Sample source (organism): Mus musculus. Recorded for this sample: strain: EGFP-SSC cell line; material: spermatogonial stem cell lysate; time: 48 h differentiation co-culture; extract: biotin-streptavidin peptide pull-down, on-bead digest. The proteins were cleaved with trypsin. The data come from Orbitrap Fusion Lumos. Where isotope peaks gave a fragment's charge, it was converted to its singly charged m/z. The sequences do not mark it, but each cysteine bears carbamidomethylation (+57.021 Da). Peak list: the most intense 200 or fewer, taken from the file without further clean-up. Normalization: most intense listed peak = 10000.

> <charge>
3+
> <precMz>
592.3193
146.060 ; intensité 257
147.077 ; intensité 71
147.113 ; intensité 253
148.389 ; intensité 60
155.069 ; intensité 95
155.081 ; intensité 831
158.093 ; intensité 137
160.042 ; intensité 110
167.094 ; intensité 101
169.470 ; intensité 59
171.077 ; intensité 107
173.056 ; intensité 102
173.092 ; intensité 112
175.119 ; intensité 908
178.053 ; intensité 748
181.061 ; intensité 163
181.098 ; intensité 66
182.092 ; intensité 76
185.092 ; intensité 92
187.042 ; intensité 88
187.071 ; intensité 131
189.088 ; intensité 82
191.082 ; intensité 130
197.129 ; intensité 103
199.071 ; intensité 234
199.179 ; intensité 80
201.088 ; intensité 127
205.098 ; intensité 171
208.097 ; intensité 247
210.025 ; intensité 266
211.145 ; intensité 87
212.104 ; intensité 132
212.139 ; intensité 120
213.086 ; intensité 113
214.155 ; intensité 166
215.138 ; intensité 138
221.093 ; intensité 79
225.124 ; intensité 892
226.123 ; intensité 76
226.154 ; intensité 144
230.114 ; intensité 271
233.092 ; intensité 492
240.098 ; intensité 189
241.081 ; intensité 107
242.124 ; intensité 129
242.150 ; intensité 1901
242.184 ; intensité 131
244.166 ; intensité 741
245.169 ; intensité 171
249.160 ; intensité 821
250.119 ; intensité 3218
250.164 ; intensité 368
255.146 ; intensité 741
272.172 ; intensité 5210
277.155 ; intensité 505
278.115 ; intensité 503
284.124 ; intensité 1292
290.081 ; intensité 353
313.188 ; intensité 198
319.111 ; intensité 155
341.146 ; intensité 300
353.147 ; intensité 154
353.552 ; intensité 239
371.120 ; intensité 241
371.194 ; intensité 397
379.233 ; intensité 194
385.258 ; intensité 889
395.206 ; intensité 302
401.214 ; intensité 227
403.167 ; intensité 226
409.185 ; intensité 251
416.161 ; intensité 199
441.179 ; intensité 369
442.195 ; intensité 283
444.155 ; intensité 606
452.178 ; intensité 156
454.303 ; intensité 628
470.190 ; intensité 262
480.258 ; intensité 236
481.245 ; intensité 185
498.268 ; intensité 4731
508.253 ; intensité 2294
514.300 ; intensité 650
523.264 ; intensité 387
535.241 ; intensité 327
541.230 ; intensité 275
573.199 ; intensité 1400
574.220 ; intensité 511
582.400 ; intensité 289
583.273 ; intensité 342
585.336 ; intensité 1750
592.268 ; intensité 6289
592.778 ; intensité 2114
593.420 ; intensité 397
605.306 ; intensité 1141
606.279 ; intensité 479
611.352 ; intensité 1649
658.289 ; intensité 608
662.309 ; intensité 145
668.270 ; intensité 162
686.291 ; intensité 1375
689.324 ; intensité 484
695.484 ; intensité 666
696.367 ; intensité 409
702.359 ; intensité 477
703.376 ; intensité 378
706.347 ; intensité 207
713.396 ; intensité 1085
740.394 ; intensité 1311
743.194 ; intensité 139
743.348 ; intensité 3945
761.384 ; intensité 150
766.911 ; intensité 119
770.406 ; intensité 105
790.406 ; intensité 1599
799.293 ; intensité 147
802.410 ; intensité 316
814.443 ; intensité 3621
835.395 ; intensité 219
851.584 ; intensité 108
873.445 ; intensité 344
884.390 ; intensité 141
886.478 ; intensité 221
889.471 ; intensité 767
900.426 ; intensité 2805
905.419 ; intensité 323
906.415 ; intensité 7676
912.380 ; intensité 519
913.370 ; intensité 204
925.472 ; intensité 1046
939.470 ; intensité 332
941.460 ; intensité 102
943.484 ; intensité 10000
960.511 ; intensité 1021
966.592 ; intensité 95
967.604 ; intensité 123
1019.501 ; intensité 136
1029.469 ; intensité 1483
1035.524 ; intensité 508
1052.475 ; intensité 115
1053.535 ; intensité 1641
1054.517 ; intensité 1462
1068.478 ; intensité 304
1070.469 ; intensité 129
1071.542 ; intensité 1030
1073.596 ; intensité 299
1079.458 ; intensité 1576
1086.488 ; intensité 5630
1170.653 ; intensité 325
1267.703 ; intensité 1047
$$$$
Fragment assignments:
| m/z | ion |
|---|---|
| 147.113 | y1 |
| 703.376 | y6 |
| 790.406 | y7 |
| 889.471 | y8 |
| 960.511 | y9 |
| 1073.596 | y10 |
| 1170.653 | y11 |
| 1267.703 | y12 |
| 409.185 | b4 |
| 205.098 | b4(2+) |
| 508.253 | b5 |
| 605.306 | b6 |
| 702.359 | b7 |
| 886.478 | b9 |
| 943.484 | y9-17 |
| 480.258 | a5 |
Shortlist:
  HEAAVPPLAVSSSRPEK [near certain]
Mods: none | Theoretical neutral mass: 1773.9373 Da | Bond coverage: 9 of 16 | Species: Mus musculus | Order not fixed by the main ion series: H1-A4, S12-E16